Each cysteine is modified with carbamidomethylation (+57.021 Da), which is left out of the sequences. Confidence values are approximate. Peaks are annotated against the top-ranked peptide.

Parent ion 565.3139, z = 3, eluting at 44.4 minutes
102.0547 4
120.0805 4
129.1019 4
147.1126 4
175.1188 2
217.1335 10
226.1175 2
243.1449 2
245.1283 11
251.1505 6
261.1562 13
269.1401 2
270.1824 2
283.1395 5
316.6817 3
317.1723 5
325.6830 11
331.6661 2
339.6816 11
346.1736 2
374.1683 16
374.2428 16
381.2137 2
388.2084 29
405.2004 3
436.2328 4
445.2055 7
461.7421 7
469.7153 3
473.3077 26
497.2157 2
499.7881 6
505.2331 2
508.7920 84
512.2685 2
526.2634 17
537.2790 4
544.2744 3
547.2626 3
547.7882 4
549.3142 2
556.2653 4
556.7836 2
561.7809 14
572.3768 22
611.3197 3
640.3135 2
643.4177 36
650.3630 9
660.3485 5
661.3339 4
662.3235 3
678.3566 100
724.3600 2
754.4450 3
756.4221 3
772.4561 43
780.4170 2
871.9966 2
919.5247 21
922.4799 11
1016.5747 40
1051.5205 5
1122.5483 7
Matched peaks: 147.1126 y1 +K | 261.1562 y2 +N | 374.2428 y3 +L | 473.3077 y4 +V | 572.3768 y5 +V | 643.4177 y6 +A | 772.4561 y7 +E | 919.5247 y8 +F | 1016.5747 y9 +P | 508.7920 y9 2+ | 251.1505 b2 +IH | 436.2328 b4 +GQ | 283.1395 b5 2+ +E | 678.3566 b6 +L | 339.6816 b6 2+ | 388.2084 b7 2+ +P | 922.4799 b8 +F | 461.7421 b8 2+ | 1051.5205 b9 +E | 526.2634 b9 2+ | 1122.5483 b10 +A | 561.7809 b10 2+ | 611.3197 b11 2+ +V | 129.1019 y1-H2O | 243.1449 y2-H2O | 754.4450 y7-H2O | 499.7881 y9-H2O 2+ | 547.2626 b5-H2O | 660.3485 b6-H2O | 661.3339 b6-NH3 | 650.3630 a6 | 217.1335 internal-PF-CO | 245.1283 internal-PF | 270.1824 internal-AVV | 374.1683 internal-PFE | 445.2055 internal-PFEA | 544.2744 internal-PFEAV | 102.0547 imm E | 120.0805 imm F
Candidate: IHGQELPFEAVVLNK, 0.99
Elemental formula: C78H124N20O22
Monoisotopic mass: 1692.9199 Da
Intensity explained: 89%
Precursor neutral mass: 1692.920 Da
Order not fixed by the main ion series: I1-H2, G3-Q4

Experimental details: The sample: run type: standard. The peptide ions were fragmented by HCD. Sample: chemically synthesised peptides.